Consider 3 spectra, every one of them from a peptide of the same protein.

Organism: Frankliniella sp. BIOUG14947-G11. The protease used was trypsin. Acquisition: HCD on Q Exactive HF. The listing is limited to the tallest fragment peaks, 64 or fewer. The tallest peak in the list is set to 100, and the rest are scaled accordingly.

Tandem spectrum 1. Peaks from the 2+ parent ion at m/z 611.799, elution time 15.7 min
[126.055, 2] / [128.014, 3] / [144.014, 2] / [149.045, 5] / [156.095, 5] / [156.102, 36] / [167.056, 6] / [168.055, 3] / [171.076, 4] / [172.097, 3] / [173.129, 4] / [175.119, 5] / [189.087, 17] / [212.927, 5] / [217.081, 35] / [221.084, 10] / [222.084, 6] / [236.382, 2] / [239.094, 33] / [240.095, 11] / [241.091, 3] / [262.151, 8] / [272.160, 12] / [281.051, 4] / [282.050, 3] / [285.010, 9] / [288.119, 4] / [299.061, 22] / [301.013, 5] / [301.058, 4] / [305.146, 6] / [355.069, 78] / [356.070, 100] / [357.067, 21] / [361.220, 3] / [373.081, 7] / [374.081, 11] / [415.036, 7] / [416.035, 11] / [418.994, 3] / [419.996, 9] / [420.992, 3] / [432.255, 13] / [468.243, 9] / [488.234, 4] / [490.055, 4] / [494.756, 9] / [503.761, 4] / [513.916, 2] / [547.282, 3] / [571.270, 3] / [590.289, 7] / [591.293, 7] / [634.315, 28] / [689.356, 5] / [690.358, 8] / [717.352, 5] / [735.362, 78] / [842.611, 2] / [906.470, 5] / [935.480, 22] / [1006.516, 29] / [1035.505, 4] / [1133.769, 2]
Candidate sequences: {"SEAK[Lactyl]TSDAVSR": "90%"}
Interpreted peaks:
735.362,y7
217.081,b2
1006.516,y9
634.315,y6
935.480,y8
189.087,a2
432.255,y4
468.243,y8^2
494.756,y9-H2O^2
262.151,y2
717.352,y7-H2O
175.119,y1
503.761,y9^2
488.234,b4
288.119,b3
547.282,y5
571.270,b5-H2O
361.220,y3

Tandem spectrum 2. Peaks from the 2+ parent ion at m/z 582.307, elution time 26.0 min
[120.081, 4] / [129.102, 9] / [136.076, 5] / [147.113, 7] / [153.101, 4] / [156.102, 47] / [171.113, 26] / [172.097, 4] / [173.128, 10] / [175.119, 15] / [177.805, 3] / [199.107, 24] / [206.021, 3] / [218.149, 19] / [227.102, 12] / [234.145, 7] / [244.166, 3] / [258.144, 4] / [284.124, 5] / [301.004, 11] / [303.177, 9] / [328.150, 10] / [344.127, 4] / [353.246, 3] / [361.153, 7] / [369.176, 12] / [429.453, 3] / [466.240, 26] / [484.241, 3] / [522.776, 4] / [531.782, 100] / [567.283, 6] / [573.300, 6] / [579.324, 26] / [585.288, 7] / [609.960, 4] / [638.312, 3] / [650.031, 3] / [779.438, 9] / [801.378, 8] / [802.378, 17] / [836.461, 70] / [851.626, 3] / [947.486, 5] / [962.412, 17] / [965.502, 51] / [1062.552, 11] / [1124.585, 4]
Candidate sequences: {"TPEGK[Lactyl]IYQR": "90%"}
Interpreted peaks:
531.782,y8^2
836.461,y6
965.502,y7
171.113,a2
466.240,y3
579.324,y4
199.107,b2
175.119,y1
227.102,int(PE)
1062.552,y8
328.150,b3
779.438,y5
303.177,y2
585.288,b5
573.300,precursor-H2O^2
136.076,Y immonium
947.486,y7-H2O
284.124,int(PEG)
258.144,int(GK[Lactyl])
522.776,y8-H2O^2
484.241,int(PEGK[Lactyl])

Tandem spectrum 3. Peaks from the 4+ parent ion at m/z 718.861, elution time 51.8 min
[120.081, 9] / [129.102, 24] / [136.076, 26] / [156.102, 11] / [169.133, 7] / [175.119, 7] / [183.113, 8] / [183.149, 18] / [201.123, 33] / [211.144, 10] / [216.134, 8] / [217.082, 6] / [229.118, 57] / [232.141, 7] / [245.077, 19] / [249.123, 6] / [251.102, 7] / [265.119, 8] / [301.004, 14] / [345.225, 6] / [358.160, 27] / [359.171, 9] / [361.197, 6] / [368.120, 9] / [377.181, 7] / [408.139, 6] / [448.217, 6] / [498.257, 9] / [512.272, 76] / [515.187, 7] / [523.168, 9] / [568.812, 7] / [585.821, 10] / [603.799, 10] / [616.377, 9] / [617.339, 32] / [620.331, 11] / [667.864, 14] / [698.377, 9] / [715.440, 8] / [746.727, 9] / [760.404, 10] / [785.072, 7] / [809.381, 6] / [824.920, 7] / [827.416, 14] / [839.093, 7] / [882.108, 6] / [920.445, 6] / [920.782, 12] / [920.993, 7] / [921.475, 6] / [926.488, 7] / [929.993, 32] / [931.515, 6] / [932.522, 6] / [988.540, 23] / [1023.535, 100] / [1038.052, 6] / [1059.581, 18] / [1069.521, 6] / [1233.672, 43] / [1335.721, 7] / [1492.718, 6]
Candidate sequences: {"IDEYDYSKPLEGQTPLPVEK[Lactyl]HWR": "90%"}
Interpreted peaks:
1023.535,y7
512.272,y7^2
229.118,b2
1233.672,y9
201.123,a2
617.339,y9^2
929.993,y15^2
358.160,b3
136.076,Y immonium
245.077,int(DE)
183.149,int(PL-CO)
827.416,y5
667.864,y10^2
920.782,y22^3+i
620.331,y15^3
211.144,int(PL)
760.404,y12^2
498.257,y3
523.168,int(DEYD)
698.377,y4
216.134,int(SK)
568.812,y8^2
175.119,y1
251.102,int(YS)
920.993,y15-H2O^2
824.920,y13^2
839.093,y20^3
926.488,y6
217.082,int(DE-CO)
920.445,y22^3
921.475,y15-NH3^2
361.197,y2
882.108,y21^3
408.139,int(DEY)

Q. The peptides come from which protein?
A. Succinate dehydrogenase [ubiquinone] flavoprotein subunit, mitochondrial (LOC113214732, A0A6J1T8T5, Frankliniella occidentalis).

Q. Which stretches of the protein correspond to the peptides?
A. SEAKTSDAVSR (41-51), TPEGKIYQR (161-169), IDEYDYSKPLEGQTPLPVEKHWR (598-620).

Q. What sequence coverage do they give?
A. They cover 43 of 661 residues (7%).